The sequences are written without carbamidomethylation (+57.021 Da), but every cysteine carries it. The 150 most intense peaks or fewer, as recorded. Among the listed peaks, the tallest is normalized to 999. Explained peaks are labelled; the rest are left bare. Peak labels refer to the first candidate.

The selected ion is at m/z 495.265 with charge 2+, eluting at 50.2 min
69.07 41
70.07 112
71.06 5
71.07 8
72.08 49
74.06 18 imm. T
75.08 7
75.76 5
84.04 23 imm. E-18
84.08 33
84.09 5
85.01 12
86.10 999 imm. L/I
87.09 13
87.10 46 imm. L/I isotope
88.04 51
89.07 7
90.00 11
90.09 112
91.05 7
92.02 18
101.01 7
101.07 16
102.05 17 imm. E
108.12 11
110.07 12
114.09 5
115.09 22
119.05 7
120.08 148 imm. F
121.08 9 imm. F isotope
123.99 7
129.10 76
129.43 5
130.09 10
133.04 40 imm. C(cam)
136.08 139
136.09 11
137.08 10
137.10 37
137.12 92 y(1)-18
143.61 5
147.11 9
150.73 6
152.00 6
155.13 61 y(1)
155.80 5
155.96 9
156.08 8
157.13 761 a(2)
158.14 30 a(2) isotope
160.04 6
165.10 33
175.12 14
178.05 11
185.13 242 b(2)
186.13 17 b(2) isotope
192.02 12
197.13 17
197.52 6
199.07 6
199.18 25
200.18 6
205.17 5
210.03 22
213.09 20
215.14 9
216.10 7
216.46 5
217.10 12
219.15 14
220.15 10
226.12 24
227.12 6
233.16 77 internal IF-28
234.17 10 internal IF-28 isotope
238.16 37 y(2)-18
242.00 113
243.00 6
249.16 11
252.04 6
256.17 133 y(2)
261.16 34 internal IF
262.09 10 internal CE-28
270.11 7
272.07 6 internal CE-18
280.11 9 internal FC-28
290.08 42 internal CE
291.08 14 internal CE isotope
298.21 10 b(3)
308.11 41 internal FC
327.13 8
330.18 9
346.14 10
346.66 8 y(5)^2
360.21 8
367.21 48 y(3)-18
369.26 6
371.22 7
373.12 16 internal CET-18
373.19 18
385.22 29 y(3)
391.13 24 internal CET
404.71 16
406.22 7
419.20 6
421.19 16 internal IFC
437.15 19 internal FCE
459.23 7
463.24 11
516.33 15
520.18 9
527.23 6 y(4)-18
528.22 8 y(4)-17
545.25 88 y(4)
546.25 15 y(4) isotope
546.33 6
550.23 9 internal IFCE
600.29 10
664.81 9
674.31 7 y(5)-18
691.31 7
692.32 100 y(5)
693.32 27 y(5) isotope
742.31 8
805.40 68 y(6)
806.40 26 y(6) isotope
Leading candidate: AIIFCETK[Label:13C(6)15N(2)]
Estimated confidence: 0.99
Lower-ranked matches: none
Monoisotopic mass: 988.5143 Da
Explained intensity: 70%
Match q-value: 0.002
Protein: ATP-dependent RNA helicase DDX50 (DDX50, Q9BQ39)
Position in protein: 392-399
Precursor neutral mass: 988.515 Da

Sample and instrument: Derived from Homo sapiens. Sample details: strain: HEK293; material: cells; extract: streptavidin pulldown; silac mix: light naive cells vs heavy SBP-tagged eIF4A1-expressing cells. Proteolysis was carried out with trypsin. Mass spectrometer: Q Exactive.